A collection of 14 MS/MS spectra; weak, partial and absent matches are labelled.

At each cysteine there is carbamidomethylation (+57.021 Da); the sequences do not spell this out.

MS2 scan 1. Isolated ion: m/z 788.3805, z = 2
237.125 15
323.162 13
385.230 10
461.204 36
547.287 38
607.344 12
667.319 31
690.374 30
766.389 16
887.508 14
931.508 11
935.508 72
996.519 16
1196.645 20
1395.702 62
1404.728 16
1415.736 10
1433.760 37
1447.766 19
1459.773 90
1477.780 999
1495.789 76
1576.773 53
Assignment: TYS(ph)LGSALRPSTSR (prob. 30%); else TYSLGS(ph)ALRPSTSR (prob. 25%); else T(ph)YSLGSALRPSTSR (prob. 5%); else anything else (prob. 40%)
Explained peaks for the leading candidate:
237.125,a2
547.287,y5
607.344,y12-98(2+)
887.508,y8
931.508,b9-98

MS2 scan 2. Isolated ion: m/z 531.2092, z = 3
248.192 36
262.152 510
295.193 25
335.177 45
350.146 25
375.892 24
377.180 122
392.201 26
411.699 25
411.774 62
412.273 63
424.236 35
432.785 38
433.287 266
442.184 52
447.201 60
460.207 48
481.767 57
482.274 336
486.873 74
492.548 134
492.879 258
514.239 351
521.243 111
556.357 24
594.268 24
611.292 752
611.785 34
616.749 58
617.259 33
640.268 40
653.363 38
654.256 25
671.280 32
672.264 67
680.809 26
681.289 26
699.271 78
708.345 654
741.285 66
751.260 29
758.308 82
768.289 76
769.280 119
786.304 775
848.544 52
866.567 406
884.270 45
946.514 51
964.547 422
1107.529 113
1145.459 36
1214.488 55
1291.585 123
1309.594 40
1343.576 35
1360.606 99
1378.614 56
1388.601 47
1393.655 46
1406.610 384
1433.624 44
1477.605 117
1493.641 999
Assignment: DS(ph)SDRENPPHDSR (prob. 70%); else DSS(ph)DRENPPHDSR (prob. 30%)
Explained peaks for the leading candidate:
262.152,y2
350.146,internal PHD
377.180,y3
411.699,y7(2+)
442.184,b8-98(2+)
447.201,internal PPHD
514.239,y4
594.268,y5-17
611.292,y5
611.785,y10(2+)
616.749,b11-98(2+)
672.264,b6-98
708.345,y6
786.304,b7-98
1107.529,y9
1291.585,y11-18
1309.594,y11
1378.614,y12-98

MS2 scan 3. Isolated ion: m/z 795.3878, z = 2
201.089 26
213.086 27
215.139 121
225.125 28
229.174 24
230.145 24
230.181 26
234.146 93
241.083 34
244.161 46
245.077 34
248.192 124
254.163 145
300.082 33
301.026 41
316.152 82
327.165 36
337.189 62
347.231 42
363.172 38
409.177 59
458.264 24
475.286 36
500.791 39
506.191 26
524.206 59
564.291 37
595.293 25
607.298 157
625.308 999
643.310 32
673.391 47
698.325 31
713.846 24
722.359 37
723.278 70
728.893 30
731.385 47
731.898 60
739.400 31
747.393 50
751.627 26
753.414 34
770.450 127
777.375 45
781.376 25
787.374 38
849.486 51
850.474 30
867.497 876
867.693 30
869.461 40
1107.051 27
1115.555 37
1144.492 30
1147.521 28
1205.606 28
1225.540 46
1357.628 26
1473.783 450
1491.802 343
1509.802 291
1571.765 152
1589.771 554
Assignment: RPS(ph)NSTPPPTQLSK (prob. 95%)
Explained peaks:
234.146,y2
254.163,b2
327.165,internal PTQ
347.231,y3
458.264,y4-17
475.286,y4
625.308,b6-98
673.391,y6
722.359,b7-98
723.278,b6
753.414,y7-17
770.450,y7
849.486,y8-18
850.474,y8-17
867.497,y8
1225.540,b11-18
1589.771,precursor

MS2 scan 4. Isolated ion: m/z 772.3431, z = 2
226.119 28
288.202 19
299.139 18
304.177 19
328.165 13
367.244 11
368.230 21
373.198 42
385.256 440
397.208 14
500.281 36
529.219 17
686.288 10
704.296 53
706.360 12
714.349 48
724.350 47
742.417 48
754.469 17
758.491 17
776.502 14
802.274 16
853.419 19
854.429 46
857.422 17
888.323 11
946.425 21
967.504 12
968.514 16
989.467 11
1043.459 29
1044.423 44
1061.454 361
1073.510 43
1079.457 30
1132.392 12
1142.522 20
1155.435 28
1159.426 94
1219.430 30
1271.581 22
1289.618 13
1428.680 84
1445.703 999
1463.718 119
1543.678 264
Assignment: RFS(ph)SEDLEDPLR (prob. 98%)
Explained peaks:
288.202,y2
304.177,b2
367.244,y3-18
368.230,y3-17
373.198,b3-98
385.256,y3
500.281,y4
704.296,b6-98
742.417,y6
802.274,b6
857.422,y7
946.425,b8-98
1061.454,b9-98
1073.510,y9
1142.522,y10-98
1159.426,b9
1271.581,b11-98
1289.618,y11-98
1543.678,precursor

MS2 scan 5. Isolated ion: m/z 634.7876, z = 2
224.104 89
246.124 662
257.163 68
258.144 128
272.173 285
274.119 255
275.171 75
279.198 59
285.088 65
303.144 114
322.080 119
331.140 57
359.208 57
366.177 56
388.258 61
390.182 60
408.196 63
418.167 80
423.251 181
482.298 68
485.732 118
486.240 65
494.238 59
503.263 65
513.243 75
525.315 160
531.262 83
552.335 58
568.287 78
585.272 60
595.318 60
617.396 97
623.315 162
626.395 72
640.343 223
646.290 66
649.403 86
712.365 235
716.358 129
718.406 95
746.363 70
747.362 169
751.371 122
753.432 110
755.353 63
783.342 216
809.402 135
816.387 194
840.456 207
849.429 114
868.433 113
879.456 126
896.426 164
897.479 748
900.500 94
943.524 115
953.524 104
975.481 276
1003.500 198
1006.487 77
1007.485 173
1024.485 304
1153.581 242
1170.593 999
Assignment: GS(ph)FGSIDHLQK (prob. 99%)
Explained peaks:
257.163,y2-18
258.144,y2-17
274.119,b3-98
275.171,y2
331.140,b4-98
366.177,internal IDH
388.258,y3
418.167,b5-98
494.238,internal DHLQ
525.315,y4
531.262,b6-98
623.315,y5-17
640.343,y5
646.290,b7-98
753.432,y6
783.342,b8-98
840.456,y7
879.456,y8-18
896.426,b9-98
897.479,y8
1024.485,b10-98

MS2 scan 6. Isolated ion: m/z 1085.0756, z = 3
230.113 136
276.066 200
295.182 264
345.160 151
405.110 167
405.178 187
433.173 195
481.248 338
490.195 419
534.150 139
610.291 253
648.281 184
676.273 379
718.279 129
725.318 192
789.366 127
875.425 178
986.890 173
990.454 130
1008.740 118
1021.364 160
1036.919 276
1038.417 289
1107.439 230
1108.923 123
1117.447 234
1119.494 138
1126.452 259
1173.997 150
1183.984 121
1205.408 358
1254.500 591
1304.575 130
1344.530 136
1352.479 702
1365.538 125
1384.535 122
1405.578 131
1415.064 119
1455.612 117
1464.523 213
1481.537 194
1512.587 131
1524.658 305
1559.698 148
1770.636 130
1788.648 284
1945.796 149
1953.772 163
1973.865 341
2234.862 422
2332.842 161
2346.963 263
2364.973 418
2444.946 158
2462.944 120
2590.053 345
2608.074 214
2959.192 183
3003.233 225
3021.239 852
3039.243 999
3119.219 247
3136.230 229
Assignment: QTGYGWICQECDSSS(ph)S(ph)KEDENEAERK (prob. 15%); else QTGYGWICQECDS(ph)SSS(ph)KEDENEAERK (prob. 10%); else QTGYGWICQECDSS(ph)S(ph)SKEDENEAERK (prob. 10%); else QTGYGWICQECDSS(ph)SS(ph)KEDENEAERK (prob. 10%); else anything else (prob. 55%)
Explained peaks for the leading candidate:
230.113,b2
433.173,b4-17
490.195,b5-17
676.273,b6-17
789.366,b7-17
875.425,y7
990.454,y8
1119.494,y9
1365.538,b11-18
1481.537,b12-17
2462.944,y20-98

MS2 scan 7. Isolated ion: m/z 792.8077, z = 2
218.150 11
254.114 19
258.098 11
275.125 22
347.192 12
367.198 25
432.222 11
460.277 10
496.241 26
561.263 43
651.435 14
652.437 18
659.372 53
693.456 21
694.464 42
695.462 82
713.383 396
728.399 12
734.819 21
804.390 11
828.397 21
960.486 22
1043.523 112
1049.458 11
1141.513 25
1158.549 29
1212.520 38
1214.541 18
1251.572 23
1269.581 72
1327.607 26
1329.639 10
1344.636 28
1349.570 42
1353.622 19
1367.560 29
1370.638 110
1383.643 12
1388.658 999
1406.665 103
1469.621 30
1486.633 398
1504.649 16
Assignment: FT(ph)DT(ph)RKDEQER (prob. 90%)
Explained peaks:
432.222,y3
561.263,y4
804.390,y6
960.486,y7
1043.523,y8-98
1141.513,y8
1158.549,y9-98

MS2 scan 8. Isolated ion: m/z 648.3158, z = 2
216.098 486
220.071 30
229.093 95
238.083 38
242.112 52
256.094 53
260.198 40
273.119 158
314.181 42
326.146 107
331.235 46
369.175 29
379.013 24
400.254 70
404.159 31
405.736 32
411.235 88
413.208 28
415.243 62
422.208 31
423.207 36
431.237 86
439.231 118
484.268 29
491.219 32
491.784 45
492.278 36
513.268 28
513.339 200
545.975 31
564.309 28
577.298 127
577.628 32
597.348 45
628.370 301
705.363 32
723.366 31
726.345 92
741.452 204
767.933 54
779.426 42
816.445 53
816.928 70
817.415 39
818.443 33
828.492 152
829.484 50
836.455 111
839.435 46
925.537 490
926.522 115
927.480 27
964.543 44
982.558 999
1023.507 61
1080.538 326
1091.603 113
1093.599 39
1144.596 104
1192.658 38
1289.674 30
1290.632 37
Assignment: SQGPSLDLS(ph)ALK (prob. 99%)
Explained peaks:
216.098,b2
242.112,internal GPS
256.094,b3-17
260.198,y2
273.119,b3
331.235,y3
400.254,y4-98
491.784,y10-98(2+)
513.339,y5-98
628.370,y6-98
726.345,y6
741.452,y7-98
828.492,y8-98
839.435,y7
925.537,y9-98
982.558,y10-98
1023.507,y9
1080.538,y10

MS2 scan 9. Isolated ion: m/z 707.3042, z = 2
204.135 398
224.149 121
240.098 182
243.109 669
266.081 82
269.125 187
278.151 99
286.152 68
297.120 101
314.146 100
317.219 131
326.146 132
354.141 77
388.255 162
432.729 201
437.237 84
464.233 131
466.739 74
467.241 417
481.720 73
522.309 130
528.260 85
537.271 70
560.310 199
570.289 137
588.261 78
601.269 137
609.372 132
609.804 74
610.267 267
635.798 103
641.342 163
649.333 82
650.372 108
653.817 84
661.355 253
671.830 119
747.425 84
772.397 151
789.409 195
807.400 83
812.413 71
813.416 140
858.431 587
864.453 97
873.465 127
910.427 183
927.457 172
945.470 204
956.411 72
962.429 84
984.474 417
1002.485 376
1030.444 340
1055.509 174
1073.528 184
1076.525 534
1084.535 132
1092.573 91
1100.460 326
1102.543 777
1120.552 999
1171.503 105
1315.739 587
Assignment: GNAAGSS(ph)QTGDALGK (prob. 98%)
Explained peaks:
204.135,y2
243.109,b3
286.152,a4
297.120,b4-17
314.146,b4
317.219,y3
354.141,b5-17
388.255,y4
537.271,y12-98(2+)
560.310,y6
661.355,y7
789.409,y8
858.431,y9-98
945.470,y10-98
956.411,y9
1002.485,y11-98
1073.528,y12-98
1100.460,y11
1171.503,y12

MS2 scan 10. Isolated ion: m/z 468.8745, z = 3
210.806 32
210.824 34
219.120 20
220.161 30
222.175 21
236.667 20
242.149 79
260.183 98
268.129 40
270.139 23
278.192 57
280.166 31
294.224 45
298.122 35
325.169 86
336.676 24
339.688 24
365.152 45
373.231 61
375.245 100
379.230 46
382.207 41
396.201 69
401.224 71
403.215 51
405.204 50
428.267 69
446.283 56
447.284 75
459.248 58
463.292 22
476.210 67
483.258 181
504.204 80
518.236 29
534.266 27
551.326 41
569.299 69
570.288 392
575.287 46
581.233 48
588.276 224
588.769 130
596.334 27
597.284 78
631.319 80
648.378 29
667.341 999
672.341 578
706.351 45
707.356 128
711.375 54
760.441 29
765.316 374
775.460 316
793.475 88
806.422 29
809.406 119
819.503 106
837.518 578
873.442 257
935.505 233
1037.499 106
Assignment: ISS(ph)PMHPSAGGQR (prob. 60%); else IS(ph)SPMHPSAGGQR (prob. 30%)
Explained peaks for the leading candidate:
336.676,y7(2+)
396.201,y8-18(2+)
405.204,y8(2+)
575.287,y6
597.284,y12-98(2+)
672.341,y7
809.406,y8
1037.499,y10

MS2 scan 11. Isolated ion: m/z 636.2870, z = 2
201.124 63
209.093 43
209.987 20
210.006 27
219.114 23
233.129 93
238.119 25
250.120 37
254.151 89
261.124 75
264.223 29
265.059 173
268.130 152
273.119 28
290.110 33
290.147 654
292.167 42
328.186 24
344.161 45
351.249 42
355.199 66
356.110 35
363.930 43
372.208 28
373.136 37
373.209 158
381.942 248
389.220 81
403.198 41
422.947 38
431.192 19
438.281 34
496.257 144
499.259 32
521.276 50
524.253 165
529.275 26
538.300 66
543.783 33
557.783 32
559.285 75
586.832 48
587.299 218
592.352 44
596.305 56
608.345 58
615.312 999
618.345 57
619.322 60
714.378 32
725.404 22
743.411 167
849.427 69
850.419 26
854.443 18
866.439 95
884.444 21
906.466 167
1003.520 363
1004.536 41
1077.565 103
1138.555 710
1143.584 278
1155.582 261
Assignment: ST(ph)PYKPIDDR (prob. 95%)
Explained peaks:
233.129,internal PY-28
261.124,internal PY
268.130,b3-98
273.119,y2-17
290.147,y2
292.167,internal YK
372.208,y6(2+)
389.220,internal PYK
431.192,b4-98
543.783,y9-98(2+)
559.285,b5-98
587.299,precursor-98(2+)
615.312,y5
725.404,y6-18
743.411,y6
884.444,b8-98
906.466,y7
1003.520,y8

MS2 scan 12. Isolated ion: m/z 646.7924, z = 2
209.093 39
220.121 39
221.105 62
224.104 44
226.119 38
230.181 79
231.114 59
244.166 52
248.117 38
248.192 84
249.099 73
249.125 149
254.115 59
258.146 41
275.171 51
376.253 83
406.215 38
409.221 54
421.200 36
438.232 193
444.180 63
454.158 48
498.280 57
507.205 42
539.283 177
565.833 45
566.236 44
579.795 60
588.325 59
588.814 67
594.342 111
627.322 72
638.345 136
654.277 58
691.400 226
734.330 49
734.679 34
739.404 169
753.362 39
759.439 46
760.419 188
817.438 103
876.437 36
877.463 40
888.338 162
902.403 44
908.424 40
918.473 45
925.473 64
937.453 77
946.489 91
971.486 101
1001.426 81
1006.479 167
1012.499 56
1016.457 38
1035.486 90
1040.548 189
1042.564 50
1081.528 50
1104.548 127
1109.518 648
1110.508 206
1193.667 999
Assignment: LS(ph)SGETVTYQK (prob. 95%)
Explained peaks:
258.146,y2-17
275.171,y2
421.200,y3-17
438.232,y3
539.283,y4
638.345,y5
739.404,y6
908.424,y8-17
925.473,y8
1012.499,y9
1081.528,y10-98

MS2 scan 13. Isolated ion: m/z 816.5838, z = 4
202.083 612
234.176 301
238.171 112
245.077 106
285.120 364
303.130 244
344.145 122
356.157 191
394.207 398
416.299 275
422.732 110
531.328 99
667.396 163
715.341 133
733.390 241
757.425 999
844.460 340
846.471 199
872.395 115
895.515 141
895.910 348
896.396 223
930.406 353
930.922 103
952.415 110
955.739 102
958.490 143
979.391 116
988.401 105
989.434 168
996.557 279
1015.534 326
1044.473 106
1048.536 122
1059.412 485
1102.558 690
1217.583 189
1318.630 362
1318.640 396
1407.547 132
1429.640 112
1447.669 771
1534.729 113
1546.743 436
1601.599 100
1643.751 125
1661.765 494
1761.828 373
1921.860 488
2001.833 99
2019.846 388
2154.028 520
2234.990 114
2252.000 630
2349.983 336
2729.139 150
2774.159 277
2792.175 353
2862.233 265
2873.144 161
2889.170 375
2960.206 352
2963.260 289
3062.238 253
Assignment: SNTACDGDKES(ph)EVEDVETDSGNSPEDLRK (prob. 98%)
Explained peaks:
202.083,b2
245.077,internal ED
285.120,b3-18
303.130,b3
344.145,internal VED
356.157,b4-18
416.299,y3
422.732,y7(2+)
531.328,y4
715.341,y13-18(2+)
757.425,y6
844.460,y7
895.910,y16(2+)
958.490,y8
1015.534,y9
1044.473,y19-98(2+)
1102.558,y10
1217.583,y11
1318.630,y12
1447.669,y13
1546.743,y14
1643.751,y15-18
1661.765,y15
2792.175,y25-98
2873.144,y25-17
3062.238,y27

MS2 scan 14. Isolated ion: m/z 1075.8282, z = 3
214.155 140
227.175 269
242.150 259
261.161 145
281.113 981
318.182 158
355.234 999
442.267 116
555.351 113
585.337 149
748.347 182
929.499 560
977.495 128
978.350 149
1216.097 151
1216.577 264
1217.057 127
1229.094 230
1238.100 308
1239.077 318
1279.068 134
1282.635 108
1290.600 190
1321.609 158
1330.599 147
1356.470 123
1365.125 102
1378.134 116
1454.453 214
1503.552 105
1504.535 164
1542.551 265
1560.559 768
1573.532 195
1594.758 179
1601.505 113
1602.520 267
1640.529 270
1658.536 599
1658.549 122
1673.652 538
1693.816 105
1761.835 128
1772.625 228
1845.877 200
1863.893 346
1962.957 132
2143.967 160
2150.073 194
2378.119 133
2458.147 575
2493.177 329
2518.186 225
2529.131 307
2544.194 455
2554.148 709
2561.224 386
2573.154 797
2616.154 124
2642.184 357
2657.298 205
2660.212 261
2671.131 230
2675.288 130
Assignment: LLQISPS(ph)SGTTVTS(ph)VVGFSCDGMRPEAIR (prob. 10%); else LLQISPSS(ph)GTTVTS(ph)VVGFSCDGMRPEAIR (prob. 10%); else LLQISPS(ph)SGTTVT(ph)SVVGFSCDGMRPEAIR (prob. 10%); else LLQISPSS(ph)GTTVT(ph)SVVGFSCDGMRPEAIR (prob. 5%); else anything else (prob. 65%)
Explained peaks for the leading candidate:
227.175,b2
355.234,b3
442.267,internal LQIS
555.351,b5
585.337,y5
748.347,y13(2+)
929.499,y8
1330.599,y25-98(2+)
1594.758,y14
1693.816,y15
1863.893,y17-98
1962.957,y18-98
2143.967,y19-18
2573.154,y24-98
2671.131,y24

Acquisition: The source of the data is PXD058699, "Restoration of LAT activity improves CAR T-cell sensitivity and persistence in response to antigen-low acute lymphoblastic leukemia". Sampled organism(s): Homo sapiens. The proteins had been digested by trypsin. MS/MS acquired on Q Exactive HF-X. Where isotope peaks gave a fragment's charge, it was converted to its singly charged m/z.